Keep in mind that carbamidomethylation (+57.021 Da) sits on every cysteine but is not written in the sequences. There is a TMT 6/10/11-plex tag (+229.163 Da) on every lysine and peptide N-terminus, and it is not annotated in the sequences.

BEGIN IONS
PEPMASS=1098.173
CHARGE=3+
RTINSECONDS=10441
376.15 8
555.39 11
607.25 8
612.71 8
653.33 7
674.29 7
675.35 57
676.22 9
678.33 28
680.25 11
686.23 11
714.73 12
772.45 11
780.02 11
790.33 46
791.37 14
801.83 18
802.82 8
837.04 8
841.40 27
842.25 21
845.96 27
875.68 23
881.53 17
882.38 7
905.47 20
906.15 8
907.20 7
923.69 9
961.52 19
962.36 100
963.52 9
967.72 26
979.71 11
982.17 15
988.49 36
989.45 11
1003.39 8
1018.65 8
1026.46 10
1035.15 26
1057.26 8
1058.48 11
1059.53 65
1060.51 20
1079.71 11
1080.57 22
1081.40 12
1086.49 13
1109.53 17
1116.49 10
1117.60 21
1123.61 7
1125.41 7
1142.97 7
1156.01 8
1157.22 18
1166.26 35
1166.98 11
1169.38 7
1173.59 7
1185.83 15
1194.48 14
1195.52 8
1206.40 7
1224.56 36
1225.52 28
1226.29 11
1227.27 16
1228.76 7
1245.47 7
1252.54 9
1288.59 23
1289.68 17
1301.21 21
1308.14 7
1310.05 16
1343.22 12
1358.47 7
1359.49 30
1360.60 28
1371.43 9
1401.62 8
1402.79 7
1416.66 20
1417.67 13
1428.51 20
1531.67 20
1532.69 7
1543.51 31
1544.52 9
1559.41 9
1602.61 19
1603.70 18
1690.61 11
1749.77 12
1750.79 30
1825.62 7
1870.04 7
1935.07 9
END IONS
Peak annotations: y1 +K at 376.15, y4 +PSD at 675.35, y5 +D at 790.33, y6 +D at 905.47, y7 +G at 962.36, y8 +F at 1109.53, y8^2+ at 555.39, y9 +D at 1224.56, y9^2+ at 612.71, y10 +F at 1371.43, y10^2+ at 686.23, y11 +G at 1428.51, y11^2+ at 714.73, y12 +D at 1543.51, y13 +F at 1690.61, y13^2+ at 845.96, y14^2+ +A at 881.53, y17^2+ +AGD at 1003.39, y20^2+ +GGD at 1117.60, y23^2+ +YFA at 1308.14, b3 +LTY at 607.25, b4 +A at 678.33, b5 +Y at 841.40, b6 +F at 988.49, b7 +A at 1059.53, b8 +G at 1116.49, b9 +G at 1173.59, b10 +D at 1288.59, b11 +A at 1359.49, b12 +G at 1416.66, b13 +D at 1531.67, b14 +A at 1602.61, b14^2+ at 801.83, b15 +F at 1749.77, b15^2+ at 875.68, b17^2+ +DG at 961.52, b18^2+ +F at 1035.15, b20^2+ +DF at 1166.26, b21^2+ +G at 1194.48, b22^2+ +D at 1252.54, b23^2+ +D at 1310.05, b25^2+ +PS at 1401.62, y9-H2O at 1206.40, y4 iso1 at 676.22, y5 iso1 at 791.37, y7 iso1 at 963.52, b6 iso1 at 989.45, y9 iso1 at 1225.52, b10 iso1 at 1289.68, b11 iso1 at 1360.60, b12 iso1 at 1417.67, b13 iso1 at 1532.69, y12 iso1 at 1544.52, b14 iso1 at 1603.70
Candidate sequences:
  LTYAYFAGGDAGDAFDGFDFGDDPSDK (high)
Mods: only the fixed ones
Chemical formula: C144[13C]8H208N30[15N]2O50
Cleavages seen: 23 of 26
Protein's organism: Homo sapiens
Precursor neutral mass: 3291.497 Da
Stretches of unproven order: L1-Y3, P24-S25

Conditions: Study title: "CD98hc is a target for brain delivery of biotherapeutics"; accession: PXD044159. The sample was sourced from Homo sapiens. Digestion protease: trypsin. Measured on Orbitrap Fusion (CID). MS2 resolution: low (0.5 m/z tolerance).